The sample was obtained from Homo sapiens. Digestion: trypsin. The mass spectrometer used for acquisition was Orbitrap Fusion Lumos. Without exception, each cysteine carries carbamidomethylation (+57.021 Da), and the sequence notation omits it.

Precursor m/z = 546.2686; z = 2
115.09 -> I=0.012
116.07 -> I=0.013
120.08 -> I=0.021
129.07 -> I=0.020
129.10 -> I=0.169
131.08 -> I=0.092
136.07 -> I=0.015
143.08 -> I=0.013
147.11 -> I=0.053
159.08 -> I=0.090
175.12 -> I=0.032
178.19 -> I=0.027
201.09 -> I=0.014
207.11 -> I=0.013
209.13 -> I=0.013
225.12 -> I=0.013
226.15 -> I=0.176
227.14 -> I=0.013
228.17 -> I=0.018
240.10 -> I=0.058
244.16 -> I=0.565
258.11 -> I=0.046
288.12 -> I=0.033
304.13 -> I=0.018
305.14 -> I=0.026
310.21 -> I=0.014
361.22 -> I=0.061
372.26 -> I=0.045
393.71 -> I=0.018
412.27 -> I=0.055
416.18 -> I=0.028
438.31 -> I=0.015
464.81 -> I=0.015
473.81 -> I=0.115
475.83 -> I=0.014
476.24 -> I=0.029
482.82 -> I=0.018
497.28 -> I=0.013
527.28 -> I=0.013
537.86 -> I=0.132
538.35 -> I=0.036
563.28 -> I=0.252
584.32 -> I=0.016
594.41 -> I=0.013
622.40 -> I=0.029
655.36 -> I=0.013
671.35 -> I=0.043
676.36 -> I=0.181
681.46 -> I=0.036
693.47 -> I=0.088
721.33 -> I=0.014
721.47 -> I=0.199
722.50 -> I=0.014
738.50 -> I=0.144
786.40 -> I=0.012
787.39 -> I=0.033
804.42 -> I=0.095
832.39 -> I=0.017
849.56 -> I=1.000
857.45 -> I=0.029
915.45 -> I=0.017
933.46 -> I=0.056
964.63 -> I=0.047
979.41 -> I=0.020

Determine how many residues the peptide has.
Number of residues: 10.

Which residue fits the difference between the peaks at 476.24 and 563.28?
The two peaks differ by 87.04; this matches serine (S), residue mass 87.03.

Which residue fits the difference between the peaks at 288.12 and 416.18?
The peaks are 128.06 apart, matching glutamine (Q) with residue mass 128.06.

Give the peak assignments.
  175.12 y1
  361.22 y3
  476.24 y4
  563.28 y5
  676.36 y6
  804.42 y7
  933.46 y8
  159.08 b2
  288.12 b3
  416.18 b4
  786.40 y7-H2O
  787.39 y7-NH3
  393.71 y7-H2O++
  915.45 y8-H2O
  131.08 a2

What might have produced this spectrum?
1. SAEQISDSVR - very high

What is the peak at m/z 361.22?
At m/z 361.22: y3, corresponding to the last 3 residues (SVR), charge 1+.